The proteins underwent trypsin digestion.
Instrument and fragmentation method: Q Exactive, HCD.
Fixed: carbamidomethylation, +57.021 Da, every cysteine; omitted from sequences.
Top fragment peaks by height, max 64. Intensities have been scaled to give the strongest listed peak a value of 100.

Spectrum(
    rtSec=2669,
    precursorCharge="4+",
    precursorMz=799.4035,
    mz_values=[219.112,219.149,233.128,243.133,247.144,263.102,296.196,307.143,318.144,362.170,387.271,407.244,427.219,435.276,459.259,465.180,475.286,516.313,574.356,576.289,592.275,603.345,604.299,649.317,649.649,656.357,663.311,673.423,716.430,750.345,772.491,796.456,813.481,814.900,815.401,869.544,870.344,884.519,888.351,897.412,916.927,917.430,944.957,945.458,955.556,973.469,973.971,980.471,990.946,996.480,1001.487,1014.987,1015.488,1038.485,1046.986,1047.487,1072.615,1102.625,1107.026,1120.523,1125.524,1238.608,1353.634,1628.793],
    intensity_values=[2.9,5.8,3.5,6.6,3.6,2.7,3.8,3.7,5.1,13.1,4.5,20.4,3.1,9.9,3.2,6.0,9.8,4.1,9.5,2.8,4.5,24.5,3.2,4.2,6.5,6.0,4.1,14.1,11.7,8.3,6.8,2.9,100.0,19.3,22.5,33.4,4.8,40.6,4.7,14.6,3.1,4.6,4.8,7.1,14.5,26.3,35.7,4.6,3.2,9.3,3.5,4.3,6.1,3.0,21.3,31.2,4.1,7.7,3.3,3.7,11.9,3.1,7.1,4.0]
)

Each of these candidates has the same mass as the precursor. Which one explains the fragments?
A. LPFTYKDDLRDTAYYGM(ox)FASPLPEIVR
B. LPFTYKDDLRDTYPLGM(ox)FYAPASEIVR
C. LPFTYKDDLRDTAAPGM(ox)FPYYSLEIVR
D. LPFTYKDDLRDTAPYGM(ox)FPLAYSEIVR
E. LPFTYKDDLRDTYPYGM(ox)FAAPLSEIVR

E: LPFTYKDDLRDTYPYGM(ox)FAAPLSEIVR.

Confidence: 0.98
Peak labels:
219.112: internal-FA
243.133: internal-EI
318.144: internal-PYG
362.170: internal-TYP
387.271: y3
407.244: y7²⁺
427.219: internal-PLSE
459.259: b4
465.180: internal-PYGM(ox)
516.313: y4
603.345: y5
649.317: b16³⁺
649.649: b16³⁺ iso1
716.430: y6
796.456: y7-NH3
813.481: y7
814.900: b13²⁺
815.401: b13²⁺ iso1
884.519: y8
944.957: b15²⁺
945.458: b15²⁺ iso1
955.556: y9
973.469: b16²⁺
973.971: b16²⁺ iso1
980.471: b8
1046.986: b17²⁺
1047.487: b17²⁺ iso1
1102.625: y10
1120.523: b18²⁺
1628.793: b13